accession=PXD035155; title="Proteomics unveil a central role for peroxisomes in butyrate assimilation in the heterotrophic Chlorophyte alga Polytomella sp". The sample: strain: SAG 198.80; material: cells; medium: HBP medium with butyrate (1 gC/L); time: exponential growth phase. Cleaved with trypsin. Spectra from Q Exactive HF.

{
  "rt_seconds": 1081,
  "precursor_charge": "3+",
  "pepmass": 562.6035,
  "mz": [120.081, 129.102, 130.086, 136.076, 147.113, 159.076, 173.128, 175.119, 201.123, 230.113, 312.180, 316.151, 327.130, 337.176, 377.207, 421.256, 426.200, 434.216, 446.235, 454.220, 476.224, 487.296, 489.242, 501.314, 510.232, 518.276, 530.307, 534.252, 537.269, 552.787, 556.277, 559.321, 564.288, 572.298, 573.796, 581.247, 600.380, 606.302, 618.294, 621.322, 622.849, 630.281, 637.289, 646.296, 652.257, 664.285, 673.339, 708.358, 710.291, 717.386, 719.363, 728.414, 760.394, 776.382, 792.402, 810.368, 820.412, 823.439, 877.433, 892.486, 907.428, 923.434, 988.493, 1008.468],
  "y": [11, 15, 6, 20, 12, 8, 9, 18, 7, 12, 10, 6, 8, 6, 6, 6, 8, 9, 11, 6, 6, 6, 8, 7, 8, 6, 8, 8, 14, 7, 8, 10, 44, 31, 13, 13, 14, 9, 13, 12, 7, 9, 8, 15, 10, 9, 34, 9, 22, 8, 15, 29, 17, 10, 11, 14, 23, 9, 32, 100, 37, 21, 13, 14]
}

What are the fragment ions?
147.11 y1 +K, 572.30 y5, 719.36 y6 +F, 776.38 y7 +G, 877.43 y8 +T, 434.22 b4, 581.25 b5 +M(ox), 710.29 b6 +E, 129.10 y1-18, 130.09 y1-17, 618.29 y11-17^2, 120.08 immonium F, 136.08 immonium Y

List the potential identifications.
- RGGYM(ox)EVTGFPNDVK, secure

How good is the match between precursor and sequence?
theoretical_mz=562.6032; error=+0.5 ppm.